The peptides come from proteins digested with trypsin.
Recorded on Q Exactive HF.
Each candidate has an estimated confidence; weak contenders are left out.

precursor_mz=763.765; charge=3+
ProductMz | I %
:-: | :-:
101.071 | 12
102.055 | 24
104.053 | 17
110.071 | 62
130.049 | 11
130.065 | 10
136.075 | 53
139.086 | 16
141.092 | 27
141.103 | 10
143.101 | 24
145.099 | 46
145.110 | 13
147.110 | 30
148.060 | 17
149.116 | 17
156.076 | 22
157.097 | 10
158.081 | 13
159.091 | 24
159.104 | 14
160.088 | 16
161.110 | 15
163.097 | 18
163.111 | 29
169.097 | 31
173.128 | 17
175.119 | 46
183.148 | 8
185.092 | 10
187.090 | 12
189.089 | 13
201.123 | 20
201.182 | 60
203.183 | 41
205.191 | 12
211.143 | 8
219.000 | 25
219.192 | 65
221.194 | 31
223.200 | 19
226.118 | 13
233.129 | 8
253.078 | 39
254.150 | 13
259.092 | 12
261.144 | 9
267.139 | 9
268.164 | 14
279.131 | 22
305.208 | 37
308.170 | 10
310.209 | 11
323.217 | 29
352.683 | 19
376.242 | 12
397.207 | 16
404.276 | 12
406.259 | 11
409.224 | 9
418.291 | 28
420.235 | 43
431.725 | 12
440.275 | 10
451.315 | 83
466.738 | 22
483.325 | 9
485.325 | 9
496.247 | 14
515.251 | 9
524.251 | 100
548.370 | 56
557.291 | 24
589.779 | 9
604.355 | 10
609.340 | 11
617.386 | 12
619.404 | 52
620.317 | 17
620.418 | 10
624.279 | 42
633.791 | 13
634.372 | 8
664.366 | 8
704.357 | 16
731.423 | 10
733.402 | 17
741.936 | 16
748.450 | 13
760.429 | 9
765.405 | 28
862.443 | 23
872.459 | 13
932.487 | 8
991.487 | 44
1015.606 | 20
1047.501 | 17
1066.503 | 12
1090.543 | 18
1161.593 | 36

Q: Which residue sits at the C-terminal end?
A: K, lysine.

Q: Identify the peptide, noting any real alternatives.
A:
#1 [+304.2054]-DEALEEVALPAVEPAK[+304.2054] (98%)

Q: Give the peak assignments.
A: 102.06: imm(E), 310.21: y3++, 420.24: b1, 451.32: y1, 619.40: y3, 620.32: b3, 731.42: y4-NH3, 733.40: b4, 748.45: y4, 862.44: b5, 991.49: b6, 1015.61: y7, 1090.54: b7, 1161.59: b8

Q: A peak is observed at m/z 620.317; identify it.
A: You are looking at b3 at m/z 620.317, which corresponds to the first 3 residues (DEA), charge 1+.

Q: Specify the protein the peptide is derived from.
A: Coiled-coil domain-containing protein 12 (C7M84_007022, A0A3R7STL4), residues 11 to 26.